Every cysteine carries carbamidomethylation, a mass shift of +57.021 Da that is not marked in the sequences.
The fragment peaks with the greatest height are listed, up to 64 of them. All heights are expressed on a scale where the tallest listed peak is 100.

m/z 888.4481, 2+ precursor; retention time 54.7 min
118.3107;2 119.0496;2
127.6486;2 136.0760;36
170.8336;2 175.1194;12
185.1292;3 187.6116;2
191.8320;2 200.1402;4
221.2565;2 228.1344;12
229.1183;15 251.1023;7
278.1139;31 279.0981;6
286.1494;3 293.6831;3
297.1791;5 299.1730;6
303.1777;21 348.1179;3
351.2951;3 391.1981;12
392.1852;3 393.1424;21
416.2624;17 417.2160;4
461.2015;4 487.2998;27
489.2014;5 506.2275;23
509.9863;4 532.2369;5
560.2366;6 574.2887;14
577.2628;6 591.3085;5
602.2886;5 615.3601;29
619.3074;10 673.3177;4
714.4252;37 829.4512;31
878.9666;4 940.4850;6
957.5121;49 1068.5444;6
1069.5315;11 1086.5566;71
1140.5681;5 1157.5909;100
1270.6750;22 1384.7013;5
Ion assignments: 136.08 is imm. Y, 175.12 is y1+, 185.13 is internal LA, 200.14 is internal NL-CO, 228.13 is internal NL, 229.12 is b2+, 251.10 is internal DY-CO, 278.11 is internal YN, 279.10 is internal DY, 286.15 is y2-NH3+, 299.17 is internal NLA, 303.18 is y2+, 391.20 is internal YNL, 392.19 is b3+, 393.14 is internal DYN, 416.26 is y3+, 487.30 is y4+, 489.20 is b4-NH3+, 506.23 is b4+, 602.29 is b5-NH3+, 615.36 is y5+, 619.31 is b5+, 673.32 is b6-NH3+, 714.43 is y6+, 829.45 is y7+, 940.49 is y8-NH3+, 957.51 is y8+, 1068.54 is y9-H2O+, 1069.53 is y9-NH3+, 1086.56 is y9+, 1140.57 is y10-NH3+, 1157.59 is y10+, 1270.68 is y11+
Assignment: IDYNLAEQDVQALQR [confident, 99%]
Modified residues: none; Chemical formula: C76H122N22O27; Calculated monoisotopic mass: 1774.8850 Da; Organism: Homo sapiens; Observed mass: 1774.882 Da

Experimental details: The sample is from Homo sapiens. Precursor fragmentation: HCD.